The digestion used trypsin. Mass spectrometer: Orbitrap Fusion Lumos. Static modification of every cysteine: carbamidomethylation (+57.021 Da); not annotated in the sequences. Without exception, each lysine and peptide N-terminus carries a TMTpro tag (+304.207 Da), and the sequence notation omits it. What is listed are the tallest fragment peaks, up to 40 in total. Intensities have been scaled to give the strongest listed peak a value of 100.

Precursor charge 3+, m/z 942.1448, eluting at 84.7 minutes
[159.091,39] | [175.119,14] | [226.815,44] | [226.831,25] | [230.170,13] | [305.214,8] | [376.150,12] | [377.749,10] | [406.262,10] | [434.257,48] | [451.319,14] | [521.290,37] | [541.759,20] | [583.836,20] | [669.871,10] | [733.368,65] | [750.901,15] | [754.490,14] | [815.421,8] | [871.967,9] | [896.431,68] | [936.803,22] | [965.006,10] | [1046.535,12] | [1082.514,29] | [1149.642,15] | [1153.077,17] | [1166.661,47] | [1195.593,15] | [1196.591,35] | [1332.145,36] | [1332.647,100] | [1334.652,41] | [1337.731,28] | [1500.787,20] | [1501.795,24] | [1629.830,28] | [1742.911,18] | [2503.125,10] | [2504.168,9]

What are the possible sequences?
ESPDYWLEYGNPWEFKR, probability 99%

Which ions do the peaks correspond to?
y1 at 175.12; y3 at 754.49; y3^2 at 377.75; y6 at 1166.66; y6^2 at 583.84; y8 at 1337.73; y9 at 1500.79; y9^2 at 750.90; y10 at 1629.83; y10^2 at 815.42; y11 at 1742.91; y11^2 at 871.97; y12^2 at 965.01; y13^2 at 1046.54; b1 at 434.26; b2 at 521.29; b4 at 733.37; b5 at 896.43; b6 at 1082.51; b7 at 1195.59; y6-NH3 at 1149.64; a1 at 406.26; internal-PDY at 376.15; immonium W at 159.09; tag ion at 305.21; y9 M+1 at 1501.80

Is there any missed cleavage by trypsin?
missed=1; after K16.

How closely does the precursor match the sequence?
Compared with the calculated m/z (942.1457), the error amounts to -1.0 ppm.

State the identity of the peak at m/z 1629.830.
It is y10 at m/z 1629.830: the last 10 residues (EYGNPWEFKR), charge 1+.